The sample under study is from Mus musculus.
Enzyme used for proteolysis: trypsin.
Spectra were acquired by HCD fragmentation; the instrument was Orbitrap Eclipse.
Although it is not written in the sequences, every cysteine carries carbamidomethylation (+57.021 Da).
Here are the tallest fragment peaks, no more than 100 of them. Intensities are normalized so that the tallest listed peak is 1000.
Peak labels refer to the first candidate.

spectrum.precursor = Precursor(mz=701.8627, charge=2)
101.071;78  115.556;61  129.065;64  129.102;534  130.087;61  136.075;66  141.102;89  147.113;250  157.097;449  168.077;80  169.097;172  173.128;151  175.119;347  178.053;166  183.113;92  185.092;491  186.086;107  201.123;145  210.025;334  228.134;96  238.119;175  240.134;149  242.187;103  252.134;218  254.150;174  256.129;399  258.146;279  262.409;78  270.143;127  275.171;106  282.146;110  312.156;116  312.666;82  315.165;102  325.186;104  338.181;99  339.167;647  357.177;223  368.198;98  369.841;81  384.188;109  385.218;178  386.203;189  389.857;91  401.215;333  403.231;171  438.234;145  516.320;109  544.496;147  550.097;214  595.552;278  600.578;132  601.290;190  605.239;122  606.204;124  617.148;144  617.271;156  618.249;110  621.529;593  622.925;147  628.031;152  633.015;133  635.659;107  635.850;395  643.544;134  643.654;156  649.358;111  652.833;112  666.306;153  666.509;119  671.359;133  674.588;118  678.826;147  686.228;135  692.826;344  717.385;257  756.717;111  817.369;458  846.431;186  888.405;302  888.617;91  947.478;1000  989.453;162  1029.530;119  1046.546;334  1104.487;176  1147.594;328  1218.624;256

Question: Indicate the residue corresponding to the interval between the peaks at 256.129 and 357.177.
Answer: The spacing comes out at 101.048. That corresponds to threonine (T), residue mass 101.048.

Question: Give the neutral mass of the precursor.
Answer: The calculation (m/z − 1.00728) × 2 returns 1401.711 Da.

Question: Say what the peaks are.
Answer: 947.478: y8, 339.167: b4-H2O, 129.102: y1-H2O, 185.092: b2, 157.097: a2, 256.129: b3, 1046.546: y9, 1147.594: y10, 258.146: y2-NH3, 717.385: y6, 1218.624: y11, 147.113: y1, 357.177: b4, 252.134: internal PAT-H2O, 386.203: y3-NH3, 846.431: y7, 385.218: y3-H2O, 238.119: b3-H2O, 403.231: y3, 438.234: b5-H2O, 270.143: internal PAT, 275.171: y2, 315.165: internal SNL, 228.134: a3, 101.071: immonium Q, 130.087: y1-NH3

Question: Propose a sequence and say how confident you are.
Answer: SPATVTESNLQQK, probability 99%

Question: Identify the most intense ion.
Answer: For m/z 947.478, the assignment is y8: the last 8 residues (TESNLQQK), charge 1+.

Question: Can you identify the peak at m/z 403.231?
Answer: m/z 403.231 is due to y3, that is, the last 3 residues (QQK), charge 1+.